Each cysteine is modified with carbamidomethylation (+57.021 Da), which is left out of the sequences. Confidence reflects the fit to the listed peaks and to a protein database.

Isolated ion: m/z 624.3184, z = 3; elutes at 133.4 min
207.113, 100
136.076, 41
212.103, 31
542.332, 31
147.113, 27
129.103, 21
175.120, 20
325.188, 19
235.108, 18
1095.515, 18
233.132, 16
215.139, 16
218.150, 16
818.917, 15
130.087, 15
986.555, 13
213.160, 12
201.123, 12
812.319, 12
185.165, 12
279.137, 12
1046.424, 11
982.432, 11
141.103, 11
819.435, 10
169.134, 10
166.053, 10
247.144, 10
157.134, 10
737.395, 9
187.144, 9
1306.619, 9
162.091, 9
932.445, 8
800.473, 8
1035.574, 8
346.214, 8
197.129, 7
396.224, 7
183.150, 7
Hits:
#1 SFYFDRDDVALPNIAK (confidence 90%)
Modifications: none
Elemental formula: C86H127N21O26
Calculated mass: 1869.9261 Da
Matched intensity: 58%
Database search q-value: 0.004
Protein match: Ferritin (ftn-2, Q9TYS3)
Residues: 34-49
Measured neutral mass: 1869.933 Da
Cleavage: one end was not made by the enzyme
Peak identities:
m/z 147.11: y1
m/z 218.15: y2
m/z 542.33: y5
m/z 737.40: y13 2+
m/z 818.92: y14 2+
m/z 235.11: b2
m/z 1046.42: b8
m/z 129.10: y1-H2O
m/z 130.09: y1-NH3
m/z 201.12: y2-NH3
m/z 207.11: a2
m/z 212.10: int(PN)
m/z 325.19: int(LPN)
m/z 396.22: int(ALPN)
m/z 136.08: immonium Y

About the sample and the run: Species listed for the study: Caenorhabditis elegans and Homo sapiens. The proteins underwent trypsin digestion. Note that the data were acquired on Q Exactive HF with HCD fragmentation.